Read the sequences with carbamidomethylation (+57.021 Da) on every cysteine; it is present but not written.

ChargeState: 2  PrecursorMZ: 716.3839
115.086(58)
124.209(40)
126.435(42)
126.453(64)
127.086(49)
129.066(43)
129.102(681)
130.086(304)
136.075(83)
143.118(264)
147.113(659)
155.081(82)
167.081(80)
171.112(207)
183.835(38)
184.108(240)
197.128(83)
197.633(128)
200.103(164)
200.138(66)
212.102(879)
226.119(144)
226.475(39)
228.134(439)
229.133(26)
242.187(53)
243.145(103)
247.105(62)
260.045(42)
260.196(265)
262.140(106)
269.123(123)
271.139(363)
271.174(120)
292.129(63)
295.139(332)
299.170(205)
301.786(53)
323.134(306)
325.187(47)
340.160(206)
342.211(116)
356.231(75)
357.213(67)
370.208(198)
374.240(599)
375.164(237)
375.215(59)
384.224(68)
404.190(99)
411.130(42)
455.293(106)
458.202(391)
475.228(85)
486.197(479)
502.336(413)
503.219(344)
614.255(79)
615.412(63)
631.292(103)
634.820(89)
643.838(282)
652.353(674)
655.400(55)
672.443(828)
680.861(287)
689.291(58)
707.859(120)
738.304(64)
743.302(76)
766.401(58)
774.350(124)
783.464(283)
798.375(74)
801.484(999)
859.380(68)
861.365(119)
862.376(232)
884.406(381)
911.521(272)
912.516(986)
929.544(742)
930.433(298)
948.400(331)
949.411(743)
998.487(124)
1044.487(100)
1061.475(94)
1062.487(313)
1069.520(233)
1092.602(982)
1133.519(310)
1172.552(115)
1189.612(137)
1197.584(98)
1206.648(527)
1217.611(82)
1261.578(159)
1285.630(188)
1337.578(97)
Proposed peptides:
* AGPNYQEGLKNLK (confidence 99%)
PTMs: none; Formula: C63H102N18O20; Monoisotopic mass: 1430.7518 Da; Precursor error: +1.0 ppm; Backbone bonds with an ion: 12 of 12
Peak assignments:
y7 801.484
y8-NH3 912.516
y9 1092.602
internal-PN 212.102
y6 672.443
y8 929.544
y1-H2O 129.102
y11++ 652.353
y1 147.113
y3 374.240
y10 1206.648
b5-NH3 486.197
y4 502.336
b5 503.219
b4-NH3 323.134
y1-NH3 130.086
b9 930.433
y12++ 680.861
y7-H2O 783.464
y11-NH3++ 643.838
y8-H2O 911.521
y2 260.196
internal-PN-CO 184.108
internal-PNY 375.164
b4 340.160
b12 1285.630
b3 226.119
y10-NH3 1189.612
internal-GPN 269.123
precursor-NH3++ 707.859
b11 1172.552
b6 631.292
internal-KN 243.145
b12-NH3++ 634.820
a5 475.228
imm(Y) 136.075
internal-GP 155.081
b6-NH3 614.255
b7-NH3 743.302
y3-H2O 356.231
y3-NH3 357.213
y5 615.412
internal-YQ 292.129
internal-PNYQEG 689.291
y2-H2O 242.187
internal-GP-CO 127.086
b2 129.066
Probably mixed in: VAGAAISSHM(+15.99)DIDK [z=2] - b2 171.112, b3 228.134, y2 262.140, b4 299.170, b5 370.208, y6 774.350

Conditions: Sample source (organism): Sordaria macrospora. The sample: strain: R19027 (wild type); genotype: wild type; genome: PRJNA391581; material: mycelium; time: 7 days; medium: BMM liquid medium; method: trypsin digestion, pH 8. Proteins were cut into peptides with trypsin.